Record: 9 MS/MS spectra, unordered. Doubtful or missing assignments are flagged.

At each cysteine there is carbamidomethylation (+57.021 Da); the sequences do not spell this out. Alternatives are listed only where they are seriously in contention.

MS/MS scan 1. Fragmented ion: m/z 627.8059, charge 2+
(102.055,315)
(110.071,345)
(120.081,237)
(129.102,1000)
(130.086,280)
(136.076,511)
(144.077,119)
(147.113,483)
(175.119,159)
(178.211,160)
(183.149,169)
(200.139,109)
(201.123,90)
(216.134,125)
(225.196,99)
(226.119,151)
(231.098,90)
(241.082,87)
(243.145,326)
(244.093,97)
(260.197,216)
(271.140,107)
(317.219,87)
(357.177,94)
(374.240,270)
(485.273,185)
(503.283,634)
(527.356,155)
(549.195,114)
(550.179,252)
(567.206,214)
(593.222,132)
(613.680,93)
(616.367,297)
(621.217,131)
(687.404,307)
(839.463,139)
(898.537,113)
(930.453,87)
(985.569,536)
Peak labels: no assignments
Peptide call: not identified

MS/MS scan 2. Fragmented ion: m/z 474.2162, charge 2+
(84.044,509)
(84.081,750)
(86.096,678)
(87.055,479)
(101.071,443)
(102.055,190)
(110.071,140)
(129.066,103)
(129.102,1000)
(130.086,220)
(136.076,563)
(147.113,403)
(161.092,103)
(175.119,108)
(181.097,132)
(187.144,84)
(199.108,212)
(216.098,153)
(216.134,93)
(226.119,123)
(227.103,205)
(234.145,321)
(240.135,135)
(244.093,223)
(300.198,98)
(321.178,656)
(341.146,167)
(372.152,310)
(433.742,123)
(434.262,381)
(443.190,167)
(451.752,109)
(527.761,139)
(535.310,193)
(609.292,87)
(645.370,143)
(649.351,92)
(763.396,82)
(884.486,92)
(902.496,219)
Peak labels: no assignments
Peptide call: unassigned

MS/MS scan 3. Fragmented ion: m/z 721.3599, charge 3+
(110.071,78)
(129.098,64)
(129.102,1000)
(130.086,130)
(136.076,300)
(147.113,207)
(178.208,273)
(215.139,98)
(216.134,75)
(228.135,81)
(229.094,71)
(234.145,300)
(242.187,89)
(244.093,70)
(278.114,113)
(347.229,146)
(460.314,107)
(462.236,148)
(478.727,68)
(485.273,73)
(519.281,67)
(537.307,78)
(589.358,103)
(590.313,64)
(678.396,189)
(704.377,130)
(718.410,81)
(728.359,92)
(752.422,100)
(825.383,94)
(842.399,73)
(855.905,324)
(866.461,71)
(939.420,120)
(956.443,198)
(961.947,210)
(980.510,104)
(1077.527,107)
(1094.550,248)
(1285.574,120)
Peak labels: no assignments
Peptide call: no peptide assigned

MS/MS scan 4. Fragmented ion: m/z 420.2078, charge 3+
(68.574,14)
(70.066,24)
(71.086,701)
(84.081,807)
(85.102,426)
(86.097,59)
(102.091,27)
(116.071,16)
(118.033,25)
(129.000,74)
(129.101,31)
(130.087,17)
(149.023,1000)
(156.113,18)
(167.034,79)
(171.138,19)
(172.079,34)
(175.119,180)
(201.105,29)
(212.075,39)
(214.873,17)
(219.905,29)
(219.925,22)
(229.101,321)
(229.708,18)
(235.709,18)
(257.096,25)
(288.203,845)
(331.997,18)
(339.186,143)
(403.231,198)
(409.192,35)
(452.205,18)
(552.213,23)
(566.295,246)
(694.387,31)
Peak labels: no assignments
Peptide call: none found

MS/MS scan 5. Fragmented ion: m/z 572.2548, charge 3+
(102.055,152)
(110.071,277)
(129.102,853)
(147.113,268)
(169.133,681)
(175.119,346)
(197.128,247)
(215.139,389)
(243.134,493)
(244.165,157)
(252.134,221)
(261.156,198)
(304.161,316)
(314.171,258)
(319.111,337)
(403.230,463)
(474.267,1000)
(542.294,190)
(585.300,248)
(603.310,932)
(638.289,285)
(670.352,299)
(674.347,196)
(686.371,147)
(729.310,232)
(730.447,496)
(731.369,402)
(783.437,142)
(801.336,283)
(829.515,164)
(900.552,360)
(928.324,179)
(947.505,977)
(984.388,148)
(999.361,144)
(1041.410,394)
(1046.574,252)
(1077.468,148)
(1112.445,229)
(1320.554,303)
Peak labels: no assignments
Peptide call: no reliable match

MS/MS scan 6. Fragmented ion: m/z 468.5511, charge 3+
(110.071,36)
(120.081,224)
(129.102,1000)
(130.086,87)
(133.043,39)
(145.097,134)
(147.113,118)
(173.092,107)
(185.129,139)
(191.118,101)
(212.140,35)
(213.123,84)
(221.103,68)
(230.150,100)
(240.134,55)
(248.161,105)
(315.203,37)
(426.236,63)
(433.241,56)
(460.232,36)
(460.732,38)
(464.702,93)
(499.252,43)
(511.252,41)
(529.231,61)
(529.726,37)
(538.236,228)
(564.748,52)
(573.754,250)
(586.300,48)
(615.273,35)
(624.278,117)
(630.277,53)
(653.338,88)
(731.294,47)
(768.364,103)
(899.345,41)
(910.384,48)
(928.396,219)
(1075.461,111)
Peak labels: immonium F 120.081; y1-H2O 129.102; y1-NH3 130.086; y1 147.113; y3-NH3 2+ 173.092; y2-H2O 230.150; y2 248.161; b7 2+ 464.702; y9-H2O 2+ 564.748; y9 2+ 573.754; y10-H2O 2+ 615.273; y10 2+ 624.278; b7-H2O 910.384; b7 928.396
Peptide call: RTNS[Phospho]FELNNTK (50%) or RT[Phospho]NSFELNNTK (40%)

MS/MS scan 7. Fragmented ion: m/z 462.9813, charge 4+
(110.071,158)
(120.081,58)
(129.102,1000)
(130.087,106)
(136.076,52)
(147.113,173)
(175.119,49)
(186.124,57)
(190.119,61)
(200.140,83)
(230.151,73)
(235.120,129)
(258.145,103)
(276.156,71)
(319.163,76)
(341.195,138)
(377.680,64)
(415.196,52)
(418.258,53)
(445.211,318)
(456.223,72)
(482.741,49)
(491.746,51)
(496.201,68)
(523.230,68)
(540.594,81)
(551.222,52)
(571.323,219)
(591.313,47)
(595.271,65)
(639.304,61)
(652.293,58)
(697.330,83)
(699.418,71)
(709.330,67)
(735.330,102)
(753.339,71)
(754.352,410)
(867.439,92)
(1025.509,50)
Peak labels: no assignments
Peptide call: no reliable match

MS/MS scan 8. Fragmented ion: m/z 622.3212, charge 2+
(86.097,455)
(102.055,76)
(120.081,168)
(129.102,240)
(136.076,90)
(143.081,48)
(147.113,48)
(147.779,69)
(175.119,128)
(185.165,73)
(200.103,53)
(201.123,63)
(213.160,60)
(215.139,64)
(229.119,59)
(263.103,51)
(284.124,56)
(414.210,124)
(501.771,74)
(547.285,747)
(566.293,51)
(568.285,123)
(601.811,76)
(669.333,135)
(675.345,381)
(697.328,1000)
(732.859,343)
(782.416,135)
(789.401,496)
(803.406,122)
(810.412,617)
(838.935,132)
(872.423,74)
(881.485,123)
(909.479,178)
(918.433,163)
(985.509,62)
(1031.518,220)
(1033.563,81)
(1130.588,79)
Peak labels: immonium L/I 86.097; immonium F 120.081; y1-H2O 129.102; y1 147.113; y7 918.433; y8 1031.518
Peptide call: [Acetyl]-IGIN[Deamidated]SFKT[Phospho]LK (85%) or [Acetyl]-IGIN[Deamidated]S[Phospho]FKTLK (15%)

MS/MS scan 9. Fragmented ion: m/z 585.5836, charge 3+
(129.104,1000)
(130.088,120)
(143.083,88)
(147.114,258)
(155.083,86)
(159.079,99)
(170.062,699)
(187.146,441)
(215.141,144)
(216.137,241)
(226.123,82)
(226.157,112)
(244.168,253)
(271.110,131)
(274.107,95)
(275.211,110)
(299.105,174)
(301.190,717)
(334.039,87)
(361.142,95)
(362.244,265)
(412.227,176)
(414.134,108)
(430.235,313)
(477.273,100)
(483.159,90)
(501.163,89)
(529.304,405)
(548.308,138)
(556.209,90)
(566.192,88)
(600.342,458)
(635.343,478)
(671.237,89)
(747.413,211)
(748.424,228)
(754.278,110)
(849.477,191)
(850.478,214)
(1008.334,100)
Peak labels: no assignments
Peptide call: unknown

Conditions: Biological source: Borreliella burgdorferi. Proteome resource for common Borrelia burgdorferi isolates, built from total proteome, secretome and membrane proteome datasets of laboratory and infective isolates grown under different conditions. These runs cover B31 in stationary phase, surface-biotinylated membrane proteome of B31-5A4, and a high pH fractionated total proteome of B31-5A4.